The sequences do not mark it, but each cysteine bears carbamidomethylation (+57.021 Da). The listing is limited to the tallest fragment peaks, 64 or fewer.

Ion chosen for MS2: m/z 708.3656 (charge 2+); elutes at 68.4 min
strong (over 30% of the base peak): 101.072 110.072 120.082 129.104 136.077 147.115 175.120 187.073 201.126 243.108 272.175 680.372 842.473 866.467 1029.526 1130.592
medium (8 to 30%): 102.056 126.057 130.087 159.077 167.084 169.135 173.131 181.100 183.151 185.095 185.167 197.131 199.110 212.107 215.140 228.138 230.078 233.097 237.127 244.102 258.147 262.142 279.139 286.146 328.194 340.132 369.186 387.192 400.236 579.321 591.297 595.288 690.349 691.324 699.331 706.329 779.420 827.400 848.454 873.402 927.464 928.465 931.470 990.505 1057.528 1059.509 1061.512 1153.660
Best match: GEVTYSVTGFLDK
Match probability: 99%
Modified residues: none; From protein: Unconventional myosin-Ic (MYO1C, O00159); Protein positions: 549-561; Measured neutral mass: 1414.717 Da; Peptide ends: one end was not made by the enzyme; Stretches of unproven order: G1-E2, G9-L11
Ions assigned: 129.104 y1-H2O, 136.077 Y immonium, 866.467 y8, 187.073 b2, 1130.592 y10, 1029.526 y9, 147.115 y1, 120.082 F immonium, 680.372 y6, 286.146 b3, 579.321 y5, 262.142 y2, 258.147 a3, 102.056 E immonium, 159.077 a2, 779.420 y7, 130.087 y1-NH3, 369.186 b4-H2O, 387.192 b4, 848.454 y8-H2O

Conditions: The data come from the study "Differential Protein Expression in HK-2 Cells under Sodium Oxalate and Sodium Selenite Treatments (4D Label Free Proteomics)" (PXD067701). The sample originates from Homo sapiens. Conditions of this sample: strain: HK-2; material: cells; treatment: sodium oxalate. The proteins underwent trypsin digestion. Spectra were recorded on Q Exactive using HCD fragmentation.